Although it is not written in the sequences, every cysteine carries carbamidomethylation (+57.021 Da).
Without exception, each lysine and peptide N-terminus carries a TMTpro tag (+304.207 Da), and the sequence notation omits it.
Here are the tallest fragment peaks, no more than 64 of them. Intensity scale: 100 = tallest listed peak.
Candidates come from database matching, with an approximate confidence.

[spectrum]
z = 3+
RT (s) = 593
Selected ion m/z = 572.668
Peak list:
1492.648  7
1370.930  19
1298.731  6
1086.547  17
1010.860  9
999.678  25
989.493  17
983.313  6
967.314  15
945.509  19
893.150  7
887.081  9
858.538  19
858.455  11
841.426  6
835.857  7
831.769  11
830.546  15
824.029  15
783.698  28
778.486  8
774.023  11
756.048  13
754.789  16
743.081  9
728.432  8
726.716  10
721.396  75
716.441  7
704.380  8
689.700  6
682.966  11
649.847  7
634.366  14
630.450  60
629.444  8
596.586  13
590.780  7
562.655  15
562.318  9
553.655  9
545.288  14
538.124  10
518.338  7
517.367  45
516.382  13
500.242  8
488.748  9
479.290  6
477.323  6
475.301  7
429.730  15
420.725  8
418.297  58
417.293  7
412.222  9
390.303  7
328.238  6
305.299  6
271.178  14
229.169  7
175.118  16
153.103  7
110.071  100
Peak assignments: 175.118: y1 +R; 634.366: y5; 721.396: y6 +S; 858.455: y7 +H; 429.730: y7++; 989.493: y8 +M; 1086.547: y9 +P; 649.847: y11++ +VL; 418.297: b1 +I; 517.367: b2 +V; 630.450: b3 +L; 858.538: b5 +PM; 271.178: y2-NH3; 841.426: y7-NH3; 420.725: y7-H2O++; 390.303: a1; 830.546: a5; 110.071: imm. H
Proposed sequence: IVLPMHSFAQLR
Match confidence: 99%
Modifications: only the fixed ones | Share of listed intensity explained: 52% | Cleavages seen: 8 of 11 | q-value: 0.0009 | Protein: Trafficking protein particle complex subunit 10 (TRAPPC10, P48553) | Residues: 578-589 | Residues the ladder does not order: F8-L11

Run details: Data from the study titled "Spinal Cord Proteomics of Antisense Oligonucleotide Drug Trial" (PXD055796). The sample derives from Homo sapiens. Recorded for this sample: run type: fraction series; material: spinal cord tissue; extract: high-pH reversed-phase peptide fraction; fraction: 43. Digestion protease: trypsin. Spectra were recorded on Orbitrap Astral using HCD fragmentation.